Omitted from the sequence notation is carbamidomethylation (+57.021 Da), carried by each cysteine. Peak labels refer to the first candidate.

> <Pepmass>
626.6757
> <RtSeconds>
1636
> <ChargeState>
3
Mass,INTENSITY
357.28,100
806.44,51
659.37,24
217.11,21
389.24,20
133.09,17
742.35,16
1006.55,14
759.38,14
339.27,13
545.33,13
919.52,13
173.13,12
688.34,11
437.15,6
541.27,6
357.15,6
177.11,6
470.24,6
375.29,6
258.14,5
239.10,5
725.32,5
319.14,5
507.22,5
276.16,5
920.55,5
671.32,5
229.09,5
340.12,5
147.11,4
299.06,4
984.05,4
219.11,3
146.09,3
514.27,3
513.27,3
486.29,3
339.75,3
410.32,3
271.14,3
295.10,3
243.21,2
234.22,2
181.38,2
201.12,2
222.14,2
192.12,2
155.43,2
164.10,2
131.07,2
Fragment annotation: 147.11 y1, 276.16 y2, 389.24 y3, 545.33 y5, 659.37 y6, 806.44 y7, 919.52 y8, 1006.55 y9, 229.09 b2, 357.15 b3, 470.24 b4, 541.27 b5, 688.34 b6, 759.38 b7, 258.14 y2-H2O, 340.12 b3-NH3, 671.32 b6-NH3, 742.35 b7-NH3, 513.27 a5, 173.13 internal LS-CO, 201.12 internal LS, 219.11 internal AF, 271.14 internal NGV, 319.14 internal FNG
Candidate: NNQLAFALSLFNGVLEK
Match probability: 99%
Modifications: none
Elemental formula: C86H136N22O25
Share of listed intensity explained: 52%
Bonds covered: 14 of 16
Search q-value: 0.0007
Source protein: Transcription antitermination protein NusB (nusB, O24853)
Protein's organism: Helicobacter pylori
Observed mass: 1877.005 Da
Residues the ladder does not order: G13-V14

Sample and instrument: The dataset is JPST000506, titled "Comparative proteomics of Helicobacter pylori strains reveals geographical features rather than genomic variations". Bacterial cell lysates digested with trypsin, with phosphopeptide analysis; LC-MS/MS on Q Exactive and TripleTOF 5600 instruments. Conditions of this sample: organism: Helicobacter pylori. The digest was prepared with trypsin.